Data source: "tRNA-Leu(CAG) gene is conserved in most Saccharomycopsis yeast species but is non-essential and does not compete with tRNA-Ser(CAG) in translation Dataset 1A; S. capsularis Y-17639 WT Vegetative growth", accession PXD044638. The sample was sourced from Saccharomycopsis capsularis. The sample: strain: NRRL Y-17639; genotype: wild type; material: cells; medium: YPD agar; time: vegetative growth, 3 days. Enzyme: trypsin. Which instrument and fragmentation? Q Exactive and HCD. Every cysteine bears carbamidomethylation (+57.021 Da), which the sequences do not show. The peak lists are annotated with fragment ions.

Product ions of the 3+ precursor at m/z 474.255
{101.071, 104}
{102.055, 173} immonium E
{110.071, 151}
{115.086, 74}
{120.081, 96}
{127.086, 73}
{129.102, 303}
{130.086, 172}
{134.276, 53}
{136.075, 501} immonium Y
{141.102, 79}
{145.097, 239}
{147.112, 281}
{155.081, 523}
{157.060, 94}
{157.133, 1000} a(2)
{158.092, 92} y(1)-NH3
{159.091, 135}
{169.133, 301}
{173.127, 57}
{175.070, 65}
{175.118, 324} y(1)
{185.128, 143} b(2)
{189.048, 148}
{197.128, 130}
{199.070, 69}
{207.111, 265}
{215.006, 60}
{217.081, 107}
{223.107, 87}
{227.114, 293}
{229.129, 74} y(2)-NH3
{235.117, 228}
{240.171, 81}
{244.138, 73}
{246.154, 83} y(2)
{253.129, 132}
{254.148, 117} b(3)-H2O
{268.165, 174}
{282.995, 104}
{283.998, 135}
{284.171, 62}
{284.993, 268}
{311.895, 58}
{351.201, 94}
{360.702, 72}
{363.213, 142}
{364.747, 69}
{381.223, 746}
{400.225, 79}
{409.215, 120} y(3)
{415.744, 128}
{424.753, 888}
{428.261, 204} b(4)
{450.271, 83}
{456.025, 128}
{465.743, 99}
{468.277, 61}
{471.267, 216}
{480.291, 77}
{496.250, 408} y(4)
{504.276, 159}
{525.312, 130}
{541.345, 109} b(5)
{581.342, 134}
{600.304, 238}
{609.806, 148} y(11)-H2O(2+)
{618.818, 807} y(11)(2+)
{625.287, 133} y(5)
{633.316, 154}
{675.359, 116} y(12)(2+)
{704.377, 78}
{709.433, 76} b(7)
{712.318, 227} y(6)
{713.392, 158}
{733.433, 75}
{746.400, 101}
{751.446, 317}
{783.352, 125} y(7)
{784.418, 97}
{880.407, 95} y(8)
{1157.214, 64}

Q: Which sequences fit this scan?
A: AISRLPASESYAR 99%